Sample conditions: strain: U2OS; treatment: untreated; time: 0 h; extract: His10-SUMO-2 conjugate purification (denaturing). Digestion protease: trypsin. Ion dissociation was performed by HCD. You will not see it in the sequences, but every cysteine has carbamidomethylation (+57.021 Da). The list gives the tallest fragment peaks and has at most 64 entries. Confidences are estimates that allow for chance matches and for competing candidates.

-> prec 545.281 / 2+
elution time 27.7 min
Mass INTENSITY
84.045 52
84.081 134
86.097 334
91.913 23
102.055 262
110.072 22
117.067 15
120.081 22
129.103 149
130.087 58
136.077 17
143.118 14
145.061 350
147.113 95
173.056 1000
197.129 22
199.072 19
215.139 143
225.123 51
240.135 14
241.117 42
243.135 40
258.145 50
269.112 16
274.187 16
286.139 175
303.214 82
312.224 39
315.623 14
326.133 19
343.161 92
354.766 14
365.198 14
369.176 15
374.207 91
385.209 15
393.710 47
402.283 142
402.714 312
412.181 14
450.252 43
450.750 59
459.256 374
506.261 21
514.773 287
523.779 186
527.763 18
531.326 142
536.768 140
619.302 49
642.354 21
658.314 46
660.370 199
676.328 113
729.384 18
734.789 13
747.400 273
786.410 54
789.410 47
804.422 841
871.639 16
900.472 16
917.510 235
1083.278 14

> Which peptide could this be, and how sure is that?
(carb)-ELGSEEVRK - 0.99

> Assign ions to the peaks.
84.05 is immonium E-18, 84.08 is immonium K-17, 86.10 is immonium L/I, 102.06 is immonium E, 129.10 is y1-18, 130.09 is y1-17, 145.06 is a1, 147.11 is y1, 173.06 is b1, 258.15 is a2, 286.14 is b2, 303.21 is y2, 343.16 is b3, 365.20 is y6-18^2, 374.21 is y6^2, 393.71 is y7-18^2, 402.28 is y3, 402.71 is y7^2, 412.18 is b4-18, 450.25 is y8-18^2, 459.26 is y8^2, 531.33 is y4, 536.77 is p-17^2, 642.35 is y5-18, 660.37 is y5, 729.38 is y6-18, 747.40 is y6, 786.41 is y7-18, 804.42 is y7, 900.47 is y8-17, 917.51 is y8

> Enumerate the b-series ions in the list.
b1, b2 and b3.

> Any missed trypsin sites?
1, namely after R8.

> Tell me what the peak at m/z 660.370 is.
The peak at m/z 660.370 is the ion y5, which here means the last 5 residues (EEVRK), charge 1+.